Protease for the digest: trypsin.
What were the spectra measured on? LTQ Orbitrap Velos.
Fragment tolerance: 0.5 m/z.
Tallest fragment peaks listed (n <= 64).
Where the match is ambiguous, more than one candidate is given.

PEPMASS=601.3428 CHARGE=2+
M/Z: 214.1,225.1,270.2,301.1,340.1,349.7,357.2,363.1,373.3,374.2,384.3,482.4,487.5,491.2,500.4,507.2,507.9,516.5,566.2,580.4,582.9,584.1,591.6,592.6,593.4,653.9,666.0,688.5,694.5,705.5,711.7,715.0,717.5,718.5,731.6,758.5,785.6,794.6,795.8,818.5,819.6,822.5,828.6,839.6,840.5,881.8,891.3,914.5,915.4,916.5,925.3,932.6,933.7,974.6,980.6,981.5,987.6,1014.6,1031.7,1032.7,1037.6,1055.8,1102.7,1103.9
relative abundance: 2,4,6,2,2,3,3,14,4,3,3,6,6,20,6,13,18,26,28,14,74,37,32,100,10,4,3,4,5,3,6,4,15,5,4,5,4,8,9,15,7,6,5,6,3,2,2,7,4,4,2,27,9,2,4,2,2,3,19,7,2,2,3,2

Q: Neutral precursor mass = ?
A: 1200.671 Da, obtained as 2 × (m/z − 1.00728).

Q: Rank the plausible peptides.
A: VAVNTIIQSEK (99%)

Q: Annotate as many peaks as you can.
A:
- 270.2: b3
- 363.1: y3
- 384.3: b4
- 491.2: y4
- 516.5: y9++
- 580.4: b6-H2O
- 592.6: prec-H2O++
- 694.5: b7-NH3
- 717.5: y6
- 718.5: y6 M+1
- 818.5: y7
- 819.6: y7 M+1
- 822.5: b8-NH3
- 839.6: b8
- 840.5: b8 M+1
- 914.5: y8-H2O
- 915.4: y8-H2O M+1
- 932.6: y8
- 933.7: y8 M+1
- 1014.6: y9-NH3
- 1031.7: y9
- 1032.7: y9 M+1
- 1037.6: b10-H2O
- 1102.7: y10
- 1103.9: y10 M+1

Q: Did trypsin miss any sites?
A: No, none.

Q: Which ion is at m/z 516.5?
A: The annotation at m/z 516.5 is y9++, which stands for the last 9 residues (VNTIIQSEK), charge 2+.

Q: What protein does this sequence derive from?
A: Coatomer subunit beta (POPTR_006G273300, B9N680, Populus trichocarpa), residues 854 to 864; the same sequence is also encoded elsewhere (other genes: 4).